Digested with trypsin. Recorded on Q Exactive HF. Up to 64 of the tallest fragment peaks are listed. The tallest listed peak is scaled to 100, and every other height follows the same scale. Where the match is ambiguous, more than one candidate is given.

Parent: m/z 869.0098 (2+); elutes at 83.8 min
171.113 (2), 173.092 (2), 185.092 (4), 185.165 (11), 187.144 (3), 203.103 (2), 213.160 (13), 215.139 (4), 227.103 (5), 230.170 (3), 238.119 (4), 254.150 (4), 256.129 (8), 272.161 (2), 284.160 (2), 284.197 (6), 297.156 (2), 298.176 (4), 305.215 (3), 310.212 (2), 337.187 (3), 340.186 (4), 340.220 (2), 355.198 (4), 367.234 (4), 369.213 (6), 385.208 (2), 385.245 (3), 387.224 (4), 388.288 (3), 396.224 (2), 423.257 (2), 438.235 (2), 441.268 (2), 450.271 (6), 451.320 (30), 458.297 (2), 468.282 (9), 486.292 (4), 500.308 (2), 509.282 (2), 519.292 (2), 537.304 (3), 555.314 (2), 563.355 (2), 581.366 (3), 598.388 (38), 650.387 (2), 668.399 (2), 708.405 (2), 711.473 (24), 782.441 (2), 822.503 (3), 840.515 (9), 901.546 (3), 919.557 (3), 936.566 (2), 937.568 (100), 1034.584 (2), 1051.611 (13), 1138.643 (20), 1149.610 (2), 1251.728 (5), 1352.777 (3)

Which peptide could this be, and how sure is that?
IVATTLSNPELFK[+304.2071] [firm]

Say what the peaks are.
451.320 y1
598.388 y2
711.473 y3
840.515 y4
937.568 y5
1051.611 y6
1138.643 y7
1251.728 y8
1352.777 y9
213.160 b2
284.197 b3
385.245 b4
486.292 b5
822.503 y4-H2O
919.557 y5-H2O
1034.584 y6-NH3
367.234 b4-H2O
468.282 b5-H2O
581.366 b6-H2O
668.399 b7-H2O
782.441 b8-H2O
185.165 a2
458.297 a5
171.113 int VA
173.092 int AT
185.092 int TT-H2O
187.144 int TL-CO
203.103 int TT
215.139 int TL
227.103 int PE
254.150 int VAT-H2O
272.161 int VAT
340.186 int PEL
387.224 int ATTL
305.215 tag ion

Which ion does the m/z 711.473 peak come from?
Ion: y3. m/z: 711.473. Corresponds to the last 3 residues (LFK), charge 1+.

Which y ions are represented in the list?
y1, y2, y3, y4, y5, y6, y7, y8 and y9.

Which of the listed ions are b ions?
b2, b3, b4 and b5.

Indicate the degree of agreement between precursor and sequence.
The mass error is +0.3 ppm, as the calculated m/z is 869.0095.